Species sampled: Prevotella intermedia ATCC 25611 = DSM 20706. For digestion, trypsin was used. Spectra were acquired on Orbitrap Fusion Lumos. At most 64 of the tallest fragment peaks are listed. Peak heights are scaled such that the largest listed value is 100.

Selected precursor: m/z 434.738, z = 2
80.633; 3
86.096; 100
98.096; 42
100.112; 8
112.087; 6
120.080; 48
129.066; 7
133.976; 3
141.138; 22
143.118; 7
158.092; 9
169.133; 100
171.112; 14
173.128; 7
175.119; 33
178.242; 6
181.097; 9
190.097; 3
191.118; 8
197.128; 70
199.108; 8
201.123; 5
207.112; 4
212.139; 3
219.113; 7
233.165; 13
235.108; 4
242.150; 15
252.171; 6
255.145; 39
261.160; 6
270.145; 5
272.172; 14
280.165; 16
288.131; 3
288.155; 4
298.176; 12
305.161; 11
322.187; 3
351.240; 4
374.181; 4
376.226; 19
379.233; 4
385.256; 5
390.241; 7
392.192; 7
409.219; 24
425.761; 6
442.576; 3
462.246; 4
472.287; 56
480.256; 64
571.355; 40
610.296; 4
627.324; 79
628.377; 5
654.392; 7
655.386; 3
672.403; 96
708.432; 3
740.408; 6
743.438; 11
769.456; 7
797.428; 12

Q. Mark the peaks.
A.
ion	m/z
imm L/I	86.096
imm R-NH3	112.087
imm F	120.080
b2	129.066
y1-NH3	158.092
y1	175.119
b3	242.150
y2-NH3	305.161
y2	322.187
y3-NH3	392.192
y3	409.219
y4-H2O	462.246
y4	480.256
y5-NH3	610.296
y5	627.324
y6	740.408
y7	797.428

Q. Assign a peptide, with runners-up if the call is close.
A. AGLFASFR
Estimated probability: 99%